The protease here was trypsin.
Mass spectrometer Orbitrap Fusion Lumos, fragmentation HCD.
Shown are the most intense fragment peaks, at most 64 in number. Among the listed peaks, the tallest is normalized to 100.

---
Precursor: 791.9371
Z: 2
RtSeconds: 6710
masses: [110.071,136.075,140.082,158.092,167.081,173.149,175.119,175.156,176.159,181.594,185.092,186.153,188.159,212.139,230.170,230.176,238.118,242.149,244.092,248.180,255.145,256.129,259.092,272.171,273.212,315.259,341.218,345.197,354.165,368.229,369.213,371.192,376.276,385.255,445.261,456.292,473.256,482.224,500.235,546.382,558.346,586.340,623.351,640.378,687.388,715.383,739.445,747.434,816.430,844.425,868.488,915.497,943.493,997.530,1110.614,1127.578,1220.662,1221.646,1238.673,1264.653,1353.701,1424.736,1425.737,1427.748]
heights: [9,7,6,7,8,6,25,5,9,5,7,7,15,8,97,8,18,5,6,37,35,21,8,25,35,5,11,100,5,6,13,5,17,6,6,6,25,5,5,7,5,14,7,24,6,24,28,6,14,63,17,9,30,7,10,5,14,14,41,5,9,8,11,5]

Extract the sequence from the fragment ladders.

The precursor is at m/z 791.9371, its charge is 2+, and its neutral mass is 1581.860 Da.

Start at 19.018 (water plus a proton) and follow the y series from the C-terminus:
y1 175.119: +156.101 = R
y2 272.171: +97.052 = P
y3 385.255: +113.084 = L/I
y4 456.292: +71.037 = A
y6 640.378: +184.086 = a gap, perhaps P + S
y7 739.445: +99.067 = V
y8 868.488: +129.043 = E
y9 997.530: +129.042 = E
y10 1110.614: +113.084 = L/I
y11 1238.673: +128.059 = Q
From the last y ion to the whole peptide (MH+): 344.19 = perhaps D, after taking off the terminal +229.16

With a proton (1.007) as the starting point, the b ladder from the N-terminus reads:
b1 345.197: +344.190 = perhaps D, after taking off the terminal +229.16
b2 473.256: +128.059 = Q
b3 586.340: +113.084 = L/I
b4 715.383: +129.043 = E
b5 844.425: +129.042 = E
b6 943.493: +99.068 = V
b8 1127.578: +184.085 = a gap, perhaps P + S

Together the steps give {344.190}QLEEV{184.085}ALPR, with each open stretch written as its mass. Each L may be isoleucine.

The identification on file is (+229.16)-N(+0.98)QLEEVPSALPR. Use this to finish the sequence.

344.190 = (+229.16)-N(+0.98) (calculated 344.190)
184.085 = PS (calculated 184.085)
The peptide's calculated mass is 1581.857 Da.

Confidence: confident
Fragment matches: y1-17 158.092, PS-18 internal 167.081, y1 175.119, PS internal 185.092, tag ion 230.170, PSA-18 internal 238.118, QL internal 242.149, y2-17 255.145, PSA internal 256.129, EE internal 259.092, y2 272.171, b1 345.197, y3-17 368.229, PSAL internal 369.213, QLE internal 371.192, y3 385.255, a2 445.261, y4 456.292, b2 473.256, QLEE internal 500.235, a3 558.346, b3 586.340, y6-17 623.351, y6 640.378, a4 687.388, b4 715.383, y7 739.445, a5 816.430, b5 844.425, y8 868.488, a6 915.497, b6 943.493, y9 997.530, y10 1110.614, b8 1127.578, y11-18 1220.662, y11-17 1221.646, y11 1238.673